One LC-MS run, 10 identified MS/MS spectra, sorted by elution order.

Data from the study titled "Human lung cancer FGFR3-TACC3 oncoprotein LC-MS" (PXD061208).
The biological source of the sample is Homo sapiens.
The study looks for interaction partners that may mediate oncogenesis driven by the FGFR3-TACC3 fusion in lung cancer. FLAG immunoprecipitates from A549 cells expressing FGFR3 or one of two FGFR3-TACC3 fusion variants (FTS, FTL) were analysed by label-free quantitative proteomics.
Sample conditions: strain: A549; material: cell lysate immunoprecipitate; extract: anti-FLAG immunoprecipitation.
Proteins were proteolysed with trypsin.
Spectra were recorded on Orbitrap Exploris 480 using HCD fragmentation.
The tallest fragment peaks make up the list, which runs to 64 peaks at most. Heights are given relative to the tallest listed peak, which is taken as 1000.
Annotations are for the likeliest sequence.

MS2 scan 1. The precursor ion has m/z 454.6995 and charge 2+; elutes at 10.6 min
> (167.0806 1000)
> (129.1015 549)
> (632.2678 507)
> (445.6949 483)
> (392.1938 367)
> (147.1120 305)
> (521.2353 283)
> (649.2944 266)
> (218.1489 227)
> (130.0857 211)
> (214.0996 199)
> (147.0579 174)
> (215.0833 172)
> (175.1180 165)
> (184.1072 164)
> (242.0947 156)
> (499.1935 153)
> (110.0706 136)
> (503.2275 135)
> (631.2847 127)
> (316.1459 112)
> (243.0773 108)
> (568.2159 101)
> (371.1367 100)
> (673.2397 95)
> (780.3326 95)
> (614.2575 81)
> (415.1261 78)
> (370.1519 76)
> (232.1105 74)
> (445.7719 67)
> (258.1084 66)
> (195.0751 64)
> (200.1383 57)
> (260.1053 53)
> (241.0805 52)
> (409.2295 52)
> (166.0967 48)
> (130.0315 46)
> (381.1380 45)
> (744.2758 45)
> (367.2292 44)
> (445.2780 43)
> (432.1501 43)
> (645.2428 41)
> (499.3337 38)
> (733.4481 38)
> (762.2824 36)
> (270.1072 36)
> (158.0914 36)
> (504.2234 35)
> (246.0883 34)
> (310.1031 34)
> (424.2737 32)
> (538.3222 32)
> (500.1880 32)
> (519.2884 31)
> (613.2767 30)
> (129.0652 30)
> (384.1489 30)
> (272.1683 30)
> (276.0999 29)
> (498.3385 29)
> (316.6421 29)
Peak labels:
ion	m/z
y1	147.1120
y2	218.1489
y3	392.1938
y4	521.2353
y5	649.2944
y6	780.3326
b2	260.1053
b6	762.2824
y1-H2O	129.1015
y1-NH3	130.0857
y2-H2O	200.1383
y4-H2O	503.2275
y5-H2O	631.2847
y5-NH3	632.2678
y5-H2O++	316.1459
b2-H2O	242.0947
b2-NH3	243.0773
b3-H2O	370.1519
b3-NH3	371.1367
b4-H2O	499.1935
b5-H2O	673.2397
b6-H2O	744.2758
a2	232.1105
precursor-H2O++	445.6949
internal-C[+71.0371]A	246.0883
internal-QE	258.1084
internal-QEC[+71.0371]	432.1501
Assignment: QMQEC[+71.0371]AK
Probability: 90%
Species: Homo sapiens; Observed mass: 907.384 Da

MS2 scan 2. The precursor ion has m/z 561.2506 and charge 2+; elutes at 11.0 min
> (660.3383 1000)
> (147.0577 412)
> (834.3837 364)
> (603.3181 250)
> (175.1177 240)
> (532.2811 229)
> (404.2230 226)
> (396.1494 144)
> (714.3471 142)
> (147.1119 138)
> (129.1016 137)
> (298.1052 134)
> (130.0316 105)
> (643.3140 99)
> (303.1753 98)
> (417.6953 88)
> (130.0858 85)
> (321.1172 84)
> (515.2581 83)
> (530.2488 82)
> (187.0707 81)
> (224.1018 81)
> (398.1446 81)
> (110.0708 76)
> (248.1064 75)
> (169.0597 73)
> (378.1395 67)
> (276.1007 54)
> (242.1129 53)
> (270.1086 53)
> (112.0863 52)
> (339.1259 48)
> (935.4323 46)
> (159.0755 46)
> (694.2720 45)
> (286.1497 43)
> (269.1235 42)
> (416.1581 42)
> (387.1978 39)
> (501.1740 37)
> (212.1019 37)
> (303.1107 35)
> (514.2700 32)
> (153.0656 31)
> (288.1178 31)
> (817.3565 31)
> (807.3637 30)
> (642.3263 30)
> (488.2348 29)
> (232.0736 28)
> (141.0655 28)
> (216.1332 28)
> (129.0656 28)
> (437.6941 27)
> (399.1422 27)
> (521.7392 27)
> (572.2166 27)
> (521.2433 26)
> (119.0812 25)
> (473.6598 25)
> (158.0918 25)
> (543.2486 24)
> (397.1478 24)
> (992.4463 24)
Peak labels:
ion	m/z
y1	175.1177
y2	303.1753
y3	404.2230
y4	532.2811
y5	603.3181
y6	660.3383
y7	834.3837
y7++	417.6953
y8	935.4323
y9	992.4463
b2	187.0707
b3	288.1178
y1-NH3	158.0918
y2-NH3	286.1497
y3-NH3	387.1978
y4-H2O	514.2700
y4-NH3	515.2581
y6-H2O	642.3263
y6-NH3	643.3140
y7-NH3	817.3565
b2-H2O	169.0597
b3-H2O	270.1086
b5-H2O	501.1740
a2	159.0755
internal-GA	129.0656
internal-C[+71.0371]G	232.0736
internal-TC[+71.0371]-CO	248.1064
internal-TC[+71.0371]	276.1007
internal-C[+71.0371]GA	303.1107
immonium R-NH3	112.0863
Assignment: EGTC[+71.0371]GAQTQR
Probability: 90%
Species: Homo sapiens; Observed mass: 1120.487 Da

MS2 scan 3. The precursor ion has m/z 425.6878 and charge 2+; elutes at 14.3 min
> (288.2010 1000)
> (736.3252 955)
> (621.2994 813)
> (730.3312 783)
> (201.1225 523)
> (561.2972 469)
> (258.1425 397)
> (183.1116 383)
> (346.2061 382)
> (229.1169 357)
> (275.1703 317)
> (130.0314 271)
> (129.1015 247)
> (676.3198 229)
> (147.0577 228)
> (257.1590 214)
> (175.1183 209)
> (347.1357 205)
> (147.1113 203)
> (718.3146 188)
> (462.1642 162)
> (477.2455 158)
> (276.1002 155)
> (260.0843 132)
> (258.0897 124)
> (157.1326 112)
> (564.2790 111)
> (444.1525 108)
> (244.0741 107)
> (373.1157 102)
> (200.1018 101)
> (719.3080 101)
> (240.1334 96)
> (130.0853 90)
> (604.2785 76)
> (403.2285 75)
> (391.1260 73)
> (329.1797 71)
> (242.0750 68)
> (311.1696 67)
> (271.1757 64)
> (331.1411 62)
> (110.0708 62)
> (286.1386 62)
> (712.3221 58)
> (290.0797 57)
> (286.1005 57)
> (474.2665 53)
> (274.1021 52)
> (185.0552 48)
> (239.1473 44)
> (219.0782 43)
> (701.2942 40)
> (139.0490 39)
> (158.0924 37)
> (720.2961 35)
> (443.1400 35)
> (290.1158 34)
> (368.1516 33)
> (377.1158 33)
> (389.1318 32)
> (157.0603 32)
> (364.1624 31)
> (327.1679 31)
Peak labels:
ion	m/z
y1	175.1183
y2	288.2010
y3	403.2285
y4	474.2665
y5	561.2972
y6	676.3198
b2	290.0797
b3	377.1158
y1-NH3	158.0924
y2-NH3	271.1757
a1	147.0577
internal-DSA	274.1021
internal-DSAD	389.1318
Assignment: C[+71.0371]DSADLR
Probability: 90%
Species: Homo sapiens; Observed mass: 849.361 Da
Another precursor seems to contribute: LDGSMAQK, 2+, precursor 425.21. Ions: y1 147.1113, b2 229.1169, y2 275.1703, b3 286.1386, y3 346.2061, y4 477.2455, y5 564.2790, y6 621.2994, y7 736.3252

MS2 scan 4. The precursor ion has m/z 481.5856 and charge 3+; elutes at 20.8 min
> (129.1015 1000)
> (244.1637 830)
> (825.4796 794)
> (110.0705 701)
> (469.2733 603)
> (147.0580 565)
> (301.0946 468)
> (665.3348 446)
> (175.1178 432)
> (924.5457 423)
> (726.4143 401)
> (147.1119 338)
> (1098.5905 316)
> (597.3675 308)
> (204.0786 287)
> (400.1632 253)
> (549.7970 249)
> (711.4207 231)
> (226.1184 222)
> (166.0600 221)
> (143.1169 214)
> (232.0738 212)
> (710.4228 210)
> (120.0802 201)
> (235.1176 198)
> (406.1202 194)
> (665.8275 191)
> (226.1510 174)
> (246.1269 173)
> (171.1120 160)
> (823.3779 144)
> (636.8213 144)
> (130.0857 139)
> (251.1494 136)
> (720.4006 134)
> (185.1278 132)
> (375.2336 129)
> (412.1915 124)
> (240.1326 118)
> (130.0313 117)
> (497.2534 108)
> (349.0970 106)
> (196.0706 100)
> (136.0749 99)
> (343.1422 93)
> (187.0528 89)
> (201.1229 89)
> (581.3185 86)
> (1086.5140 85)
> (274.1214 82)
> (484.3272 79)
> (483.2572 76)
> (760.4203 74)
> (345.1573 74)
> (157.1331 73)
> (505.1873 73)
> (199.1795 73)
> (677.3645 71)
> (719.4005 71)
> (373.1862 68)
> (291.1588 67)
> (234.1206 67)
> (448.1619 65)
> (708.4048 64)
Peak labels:
ion	m/z
y1	147.1119
y2	244.1637
y4	469.2733
y5	597.3675
y6	726.4143
y7	825.4796
y8	924.5457
y9	1098.5905
y9++	549.7970
y10++	636.8213
y11++	665.3348
b2	171.1120
b3	345.1573
y1-H2O	129.1015
y1-NH3	130.0857
y6-H2O	708.4048
a2	143.1169
internal-C[+71.0371]VV	373.1862
internal-GC[+71.0371]C[+71.0371]	406.1202
internal-C[+71.0371]C[+71.0371]V	448.1619
internal-GC[+71.0371]C[+71.0371]V	505.1873
Assignment: LGC[+71.0371]C[+71.0371]VVEKPQPK
Probability: 90%
Species: Homo sapiens; Observed mass: 1441.735 Da

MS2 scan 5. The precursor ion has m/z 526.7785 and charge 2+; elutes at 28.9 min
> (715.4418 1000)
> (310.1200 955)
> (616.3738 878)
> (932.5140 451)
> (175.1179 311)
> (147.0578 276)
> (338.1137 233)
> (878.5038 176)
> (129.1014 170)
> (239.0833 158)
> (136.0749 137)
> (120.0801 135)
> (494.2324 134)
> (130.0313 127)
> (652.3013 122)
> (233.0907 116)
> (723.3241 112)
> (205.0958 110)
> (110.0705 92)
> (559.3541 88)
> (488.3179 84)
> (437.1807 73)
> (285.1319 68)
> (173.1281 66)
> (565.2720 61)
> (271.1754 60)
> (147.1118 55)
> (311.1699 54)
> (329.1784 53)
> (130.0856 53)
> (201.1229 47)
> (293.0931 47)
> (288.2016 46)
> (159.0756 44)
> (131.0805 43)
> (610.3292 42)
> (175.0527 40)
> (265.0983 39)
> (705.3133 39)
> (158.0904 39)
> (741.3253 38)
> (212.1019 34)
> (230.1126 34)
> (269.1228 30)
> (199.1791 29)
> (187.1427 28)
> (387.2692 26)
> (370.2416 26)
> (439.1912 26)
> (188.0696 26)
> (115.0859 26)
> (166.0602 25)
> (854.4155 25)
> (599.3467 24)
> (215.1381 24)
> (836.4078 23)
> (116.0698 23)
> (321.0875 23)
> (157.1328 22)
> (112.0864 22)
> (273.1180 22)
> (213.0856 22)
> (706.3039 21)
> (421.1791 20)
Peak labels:
ion	m/z
y1	175.1179
y2	288.2016
y3	387.2692
y4	488.3179
y5	559.3541
y6	616.3738
y7	715.4418
y8	878.5038
b2	338.1137
b3	437.1807
y1-NH3	158.0904
y2-NH3	271.1754
y3-NH3	370.2416
y6-NH3	599.3467
a1	147.0578
a2	310.1200
internal-TV-CO	173.1281
internal-TV	201.1229
internal-GAT-H2O	212.1019
internal-GAT	230.1126
internal-VGAT	329.1784
immonium R-NH3	112.0864
immonium Y	136.0749
Assignment: C[+71.0371]YVGATVLR
Probability: 90%
Species: Homo sapiens; Observed mass: 1051.542 Da
Another precursor seems to contribute: FHPNGSTLASAGFDR, 3+, precursor 526.25. Ions: b2 285.1319, y4 494.2324, y5 565.2720, y6 652.3013, b7 741.3253, b8 854.4155

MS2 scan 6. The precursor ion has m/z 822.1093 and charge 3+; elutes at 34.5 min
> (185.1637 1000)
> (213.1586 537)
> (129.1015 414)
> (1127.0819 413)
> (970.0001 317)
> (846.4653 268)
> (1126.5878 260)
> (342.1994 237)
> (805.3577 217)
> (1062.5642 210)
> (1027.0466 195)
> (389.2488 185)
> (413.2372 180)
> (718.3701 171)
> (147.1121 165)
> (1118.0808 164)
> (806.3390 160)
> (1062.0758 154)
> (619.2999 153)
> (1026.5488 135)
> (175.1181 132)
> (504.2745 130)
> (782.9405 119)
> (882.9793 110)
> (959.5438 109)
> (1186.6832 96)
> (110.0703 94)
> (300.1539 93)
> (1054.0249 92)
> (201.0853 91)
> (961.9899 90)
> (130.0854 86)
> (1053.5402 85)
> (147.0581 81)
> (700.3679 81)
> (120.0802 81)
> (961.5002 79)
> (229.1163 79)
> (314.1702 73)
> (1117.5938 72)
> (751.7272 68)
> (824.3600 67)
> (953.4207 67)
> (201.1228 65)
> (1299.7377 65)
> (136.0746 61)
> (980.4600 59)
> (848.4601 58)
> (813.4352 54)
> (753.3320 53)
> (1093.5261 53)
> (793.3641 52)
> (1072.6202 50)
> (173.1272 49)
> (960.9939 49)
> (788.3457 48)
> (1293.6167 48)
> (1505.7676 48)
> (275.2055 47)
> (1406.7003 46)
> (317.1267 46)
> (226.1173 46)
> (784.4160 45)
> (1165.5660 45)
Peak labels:
ion	m/z
y1	147.1121
y2	275.2055
y3	389.2488
y4	504.2745
y5	619.2999
y6	718.3701
y7	846.4653
y8	959.5438
y9	1072.6202
y10	1186.6832
y11	1299.7377
y13++	782.9405
y15++	882.9793
y16++	970.0001
y17++	1026.5488
y18++	1062.0758
y19++	1126.5878
y20+++	784.4160
b2	213.1586
b3	342.1994
b4	413.2372
b6	700.3679
b10	1165.5660
b13	1505.7676
y1-H2O	129.1015
y1-NH3	130.0854
y16-H2O++	960.9939
y16-NH3++	961.5002
y18-NH3++	1053.5402
y19-H2O++	1117.5938
y19-NH3++	1118.0808
a2	185.1637
internal-EA	201.0853
internal-VE-CO	201.1228
internal-VE	229.1163
internal-VEA	300.1539
internal-EAL	314.1702
immonium H	110.0703
y17++ isotope	1027.0466
y19++ isotope	1127.0819
Assignment: LVEALC[+71.0371]AEHQINLIKVDDNKK
Probability: 90%
Species: Homo sapiens; Observed mass: 2463.306 Da

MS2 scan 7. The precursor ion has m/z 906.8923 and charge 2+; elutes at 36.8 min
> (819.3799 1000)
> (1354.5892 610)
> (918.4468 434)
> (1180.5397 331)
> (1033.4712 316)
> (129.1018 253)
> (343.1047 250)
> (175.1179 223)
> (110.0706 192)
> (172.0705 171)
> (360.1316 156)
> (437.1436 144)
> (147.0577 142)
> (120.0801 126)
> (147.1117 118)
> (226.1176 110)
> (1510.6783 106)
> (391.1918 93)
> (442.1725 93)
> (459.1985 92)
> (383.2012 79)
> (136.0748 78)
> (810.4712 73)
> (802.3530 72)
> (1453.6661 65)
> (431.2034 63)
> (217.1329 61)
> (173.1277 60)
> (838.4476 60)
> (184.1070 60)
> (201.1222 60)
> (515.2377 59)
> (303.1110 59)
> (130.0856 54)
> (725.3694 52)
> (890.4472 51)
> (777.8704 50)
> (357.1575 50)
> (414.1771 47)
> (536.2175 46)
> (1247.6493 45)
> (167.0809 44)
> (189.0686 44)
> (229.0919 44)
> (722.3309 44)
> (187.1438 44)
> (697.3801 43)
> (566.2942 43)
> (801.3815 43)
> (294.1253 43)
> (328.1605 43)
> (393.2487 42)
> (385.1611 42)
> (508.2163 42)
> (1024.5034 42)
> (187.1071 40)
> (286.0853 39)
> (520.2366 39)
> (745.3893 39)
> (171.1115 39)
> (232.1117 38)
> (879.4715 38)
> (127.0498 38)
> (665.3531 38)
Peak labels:
ion	m/z
y1	175.1179
y3	391.1918
y4	520.2366
y6	722.3309
y7	819.3799
y8	918.4468
y9	1033.4712
y10	1180.5397
y11	1354.5892
y12	1453.6661
y13	1510.6783
b2	172.0705
b3	303.1110
b4	360.1316
b5	459.1985
y7-NH3	802.3530
b3-NH3	286.0853
b4-NH3	343.1047
b5-NH3	442.1725
a5	431.2034
internal-MG	189.0686
internal-C[+71.0371]FD	437.1436
internal-VC[+71.0371]FD	536.2175
immonium F	120.0801
Assignment: GNMGVC[+71.0371]FDVPTTESER
Probability: 90%
Species: Homo sapiens; Observed mass: 1811.770 Da

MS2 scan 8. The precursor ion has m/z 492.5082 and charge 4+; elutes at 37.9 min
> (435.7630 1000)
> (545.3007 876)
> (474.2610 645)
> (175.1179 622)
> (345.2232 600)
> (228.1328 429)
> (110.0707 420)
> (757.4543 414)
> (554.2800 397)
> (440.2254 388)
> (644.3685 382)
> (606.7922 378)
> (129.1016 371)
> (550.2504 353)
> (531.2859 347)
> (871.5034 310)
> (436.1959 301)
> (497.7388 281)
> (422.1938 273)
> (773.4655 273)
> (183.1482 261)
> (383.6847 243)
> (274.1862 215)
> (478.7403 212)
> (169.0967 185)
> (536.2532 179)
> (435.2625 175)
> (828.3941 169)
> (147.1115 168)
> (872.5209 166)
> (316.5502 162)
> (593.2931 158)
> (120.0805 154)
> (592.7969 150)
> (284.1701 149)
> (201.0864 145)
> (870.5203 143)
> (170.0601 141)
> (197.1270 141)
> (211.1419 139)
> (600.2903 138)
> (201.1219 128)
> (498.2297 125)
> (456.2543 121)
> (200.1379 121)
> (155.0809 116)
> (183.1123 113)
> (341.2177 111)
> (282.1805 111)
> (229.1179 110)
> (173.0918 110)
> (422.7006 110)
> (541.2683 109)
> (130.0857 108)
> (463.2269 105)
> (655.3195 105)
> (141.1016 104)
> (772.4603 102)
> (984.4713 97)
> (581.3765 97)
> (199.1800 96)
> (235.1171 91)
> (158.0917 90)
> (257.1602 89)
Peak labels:
ion	m/z
y1	175.1179
y2	274.1862
y3	345.2232
y4	474.2610
y5	545.3007
b2	229.1179
b4	463.2269
b7	828.3941
b9++	550.2504
b10++	606.7922
b11++	655.3195
y1-NH3	158.0917
y2-NH3	257.1602
y4-H2O	456.2543
a2	201.1219
internal-PLA	282.1805
internal-PHLDH	600.2903
immonium H	110.0707
Assignment: LDPHLDHPC[+71.0371]LPLAEAVR
Probability: 90%
Species: Homo sapiens; Observed mass: 1966.004 Da

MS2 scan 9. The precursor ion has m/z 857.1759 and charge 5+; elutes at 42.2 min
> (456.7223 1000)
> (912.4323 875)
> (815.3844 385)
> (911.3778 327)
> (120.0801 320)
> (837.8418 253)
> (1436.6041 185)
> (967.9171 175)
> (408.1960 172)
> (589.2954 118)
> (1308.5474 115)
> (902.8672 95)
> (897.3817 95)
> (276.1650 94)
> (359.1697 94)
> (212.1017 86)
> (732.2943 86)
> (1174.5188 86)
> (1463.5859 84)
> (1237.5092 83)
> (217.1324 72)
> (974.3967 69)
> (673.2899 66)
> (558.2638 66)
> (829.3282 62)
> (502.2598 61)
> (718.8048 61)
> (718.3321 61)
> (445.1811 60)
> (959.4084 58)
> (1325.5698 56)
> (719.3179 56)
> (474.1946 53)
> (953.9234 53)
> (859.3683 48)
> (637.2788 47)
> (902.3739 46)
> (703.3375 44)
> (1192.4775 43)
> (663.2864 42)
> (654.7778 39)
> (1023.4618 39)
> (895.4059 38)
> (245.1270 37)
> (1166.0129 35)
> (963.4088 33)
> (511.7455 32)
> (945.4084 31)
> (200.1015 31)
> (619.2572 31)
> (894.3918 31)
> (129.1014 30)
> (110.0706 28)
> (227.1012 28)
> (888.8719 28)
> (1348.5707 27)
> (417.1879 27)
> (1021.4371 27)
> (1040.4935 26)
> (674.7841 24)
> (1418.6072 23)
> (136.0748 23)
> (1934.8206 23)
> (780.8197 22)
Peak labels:
ion	m/z
y2	276.1650
y4	502.2598
y5	589.2954
y6	718.3321
y7	815.3844
y7++	408.1960
y8	912.4323
y8++	456.7223
y9	1040.4935
y22++	1174.5188
b4	445.1811
b5	558.2638
b6	673.2899
b7	859.3683
b8	974.3967
b11++	674.7841
b12	1463.5859
b12++	732.2943
b13++	780.8197
b14++	837.8418
b15++	911.3778
b16	1934.8206
b16++	967.9171
y8-NH3	895.4059
y9-NH3	1023.4618
y9-H2O++	511.7455
y22-NH3++	1166.0129
b14-NH3++	829.3282
b15-H2O++	902.3739
b15-NH3++	902.8672
b16-NH3++	959.4084
a4	417.1879
internal-AQ	200.1015
internal-PN	212.1017
internal-PF-CO	217.1324
internal-PE	227.1012
internal-PF	245.1270
internal-PNF	359.1697
internal-DPNF	474.1946
internal-PPESPE	637.2788
immonium H	110.0706
immonium F	120.0801
immonium Y	136.0748
Assignment: GSYHLDWDKMDDPNFIPFGGDTKSGC[+71.0371]SEAQPPESPETR
Probability: 90%
Species: Homo sapiens; Observed mass: 4280.843 Da

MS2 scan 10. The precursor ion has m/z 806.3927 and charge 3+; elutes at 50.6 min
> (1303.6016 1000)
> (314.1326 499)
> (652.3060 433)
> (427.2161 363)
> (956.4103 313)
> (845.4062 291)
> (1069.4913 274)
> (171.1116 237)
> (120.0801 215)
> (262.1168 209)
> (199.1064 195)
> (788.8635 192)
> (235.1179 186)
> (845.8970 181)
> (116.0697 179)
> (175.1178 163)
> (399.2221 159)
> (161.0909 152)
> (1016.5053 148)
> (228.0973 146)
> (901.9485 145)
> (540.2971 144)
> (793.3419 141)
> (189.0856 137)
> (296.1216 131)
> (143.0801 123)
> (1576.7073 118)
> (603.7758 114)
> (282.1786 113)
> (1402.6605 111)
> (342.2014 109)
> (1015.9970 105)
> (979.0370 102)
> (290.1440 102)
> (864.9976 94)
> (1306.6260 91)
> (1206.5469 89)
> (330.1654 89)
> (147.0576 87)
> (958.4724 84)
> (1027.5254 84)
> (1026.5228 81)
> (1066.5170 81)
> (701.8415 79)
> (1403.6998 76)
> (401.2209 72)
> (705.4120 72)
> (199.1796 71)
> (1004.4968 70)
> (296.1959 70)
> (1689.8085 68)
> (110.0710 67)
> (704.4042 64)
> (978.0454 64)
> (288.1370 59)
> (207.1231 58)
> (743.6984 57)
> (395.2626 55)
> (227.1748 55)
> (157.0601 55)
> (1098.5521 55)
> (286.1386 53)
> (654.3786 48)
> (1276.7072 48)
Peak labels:
ion	m/z
y1	175.1178
y2	290.1440
y6	793.3419
y7	956.4103
y8	1069.4913
y9	1206.5469
y9++	603.7758
y10	1303.6016
y10++	652.3060
y11	1402.6605
y11++	701.8415
y12	1576.7073
y12++	788.8635
y13	1689.8085
y13++	845.4062
y14++	901.9485
y15++	958.4724
y16++	1015.9970
y17++	1066.5170
y18+++	743.6984
b2	189.0856
b3	286.1386
a2	161.0909
internal-TP-CO	171.1116
internal-TP	199.1064
internal-LI-CO	199.1796
internal-PH-CO	207.1231
internal-LI	227.1748
internal-PH	235.1179
internal-LC[+71.0371]	288.1370
internal-PTD-H2O	296.1216
internal-PTD	314.1326
internal-TDL	330.1654
internal-DLI	342.2014
internal-ILC[+71.0371]	401.2209
internal-PTDL	427.2161
internal-PTDLI	540.2971
immonium H	110.0710
y16++ isotope	1016.5053
Assignment: STPTDLILC[+71.0371]VPHLYSC[+71.0371]LEDR
Probability: 90%
Species: Homo sapiens; Observed mass: 2416.156 Da